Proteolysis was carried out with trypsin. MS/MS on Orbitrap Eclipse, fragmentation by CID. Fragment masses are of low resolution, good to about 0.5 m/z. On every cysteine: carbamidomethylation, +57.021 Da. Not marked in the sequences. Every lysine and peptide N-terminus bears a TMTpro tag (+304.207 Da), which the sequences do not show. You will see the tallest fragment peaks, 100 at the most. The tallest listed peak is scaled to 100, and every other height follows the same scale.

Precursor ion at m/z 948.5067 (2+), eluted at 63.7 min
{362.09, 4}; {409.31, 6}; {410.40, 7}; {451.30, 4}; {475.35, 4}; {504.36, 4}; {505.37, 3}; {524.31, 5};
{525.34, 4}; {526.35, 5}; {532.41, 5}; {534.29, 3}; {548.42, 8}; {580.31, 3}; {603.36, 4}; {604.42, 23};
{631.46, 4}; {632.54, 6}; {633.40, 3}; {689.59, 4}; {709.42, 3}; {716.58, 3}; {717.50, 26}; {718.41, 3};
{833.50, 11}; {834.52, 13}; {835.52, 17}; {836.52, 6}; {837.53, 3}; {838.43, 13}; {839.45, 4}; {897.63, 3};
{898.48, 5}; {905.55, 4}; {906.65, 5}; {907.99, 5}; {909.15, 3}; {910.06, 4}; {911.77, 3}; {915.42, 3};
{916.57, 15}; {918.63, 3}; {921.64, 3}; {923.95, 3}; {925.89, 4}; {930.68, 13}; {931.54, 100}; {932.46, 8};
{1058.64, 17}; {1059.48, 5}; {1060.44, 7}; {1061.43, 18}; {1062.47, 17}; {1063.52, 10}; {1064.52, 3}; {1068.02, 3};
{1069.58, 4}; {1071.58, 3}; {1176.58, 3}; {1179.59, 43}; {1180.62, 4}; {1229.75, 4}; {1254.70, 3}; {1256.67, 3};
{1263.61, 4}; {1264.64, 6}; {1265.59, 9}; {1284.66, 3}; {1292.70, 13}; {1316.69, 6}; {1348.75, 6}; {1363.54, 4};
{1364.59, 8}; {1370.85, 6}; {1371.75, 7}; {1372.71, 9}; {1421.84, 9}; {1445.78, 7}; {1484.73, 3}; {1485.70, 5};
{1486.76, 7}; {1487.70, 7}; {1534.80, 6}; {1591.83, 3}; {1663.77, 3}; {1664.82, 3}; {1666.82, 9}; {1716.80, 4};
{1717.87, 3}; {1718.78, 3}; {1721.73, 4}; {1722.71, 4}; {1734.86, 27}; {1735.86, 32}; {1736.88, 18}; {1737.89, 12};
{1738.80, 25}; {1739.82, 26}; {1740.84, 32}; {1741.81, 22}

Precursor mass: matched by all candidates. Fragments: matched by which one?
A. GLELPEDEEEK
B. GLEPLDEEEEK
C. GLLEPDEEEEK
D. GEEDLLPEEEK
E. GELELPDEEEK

A, i.e. GLELPEDEEEK.

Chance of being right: 99%
Peak assignments:
1179.59 → y7+
717.50 → b4+
604.42 → b3+
1058.64 → b7+
1292.70 → y8+
838.43 → y4+
1421.84 → y9+
1445.78 → b10+
1534.80 → y10+
1316.69 → b9+
1059.48 → b7+ iso1
475.35 → b2+
451.30 → y1+
689.59 → a4+
1180.62 → y7+ iso1
839.45 → y4+ iso1
718.41 → b4+ iso1
709.42 → y3+
580.31 → y2+